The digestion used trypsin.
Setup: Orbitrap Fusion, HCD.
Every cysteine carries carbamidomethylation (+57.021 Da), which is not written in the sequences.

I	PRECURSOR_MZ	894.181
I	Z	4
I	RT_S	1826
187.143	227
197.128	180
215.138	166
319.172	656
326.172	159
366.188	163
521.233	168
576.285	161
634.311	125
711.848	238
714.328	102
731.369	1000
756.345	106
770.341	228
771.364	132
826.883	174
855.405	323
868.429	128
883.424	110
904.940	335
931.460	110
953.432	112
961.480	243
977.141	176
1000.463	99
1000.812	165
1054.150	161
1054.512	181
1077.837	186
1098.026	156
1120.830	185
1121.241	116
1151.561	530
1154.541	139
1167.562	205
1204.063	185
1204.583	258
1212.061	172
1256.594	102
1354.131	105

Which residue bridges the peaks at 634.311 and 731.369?
The gap is 97.058, which matches proline (P), residue mass 97.053.

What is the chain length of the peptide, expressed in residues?
Number of residues: 31.

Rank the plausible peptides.
LTEACAHLRDPDCLLVATDRDPWHPLSDGSR
Probability: 0.99

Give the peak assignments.
ion	m/z
a2	187.143
b2-H2O	197.128
b2	215.138
y3	319.172
b3-H2O	326.172
y7++	366.188
y5	521.233
y10++	576.285
y6	634.311
y12++	711.848
y7	731.369
b13++	770.341
b14++	826.883
y15++	855.405
y8	868.429
b15++	883.424
y16++	904.940
y17++	961.480
y9	1054.512
y19++	1098.026
y10	1151.561
b10	1167.562

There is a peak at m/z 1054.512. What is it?
m/z 1054.512, ion y9, the last 9 residues (WHPLSDGSR), charge 1+.

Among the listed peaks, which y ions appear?
y3, y5, y6, y7, y8, y9, y10, y12, y15, y16, y17 and y19.

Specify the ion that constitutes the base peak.
m/z 731.369: y7, the last 7 residues (PLSDGSR), charge 1+.

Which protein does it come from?
Chronophin (Pdxp, P60487), residues 155 to 185.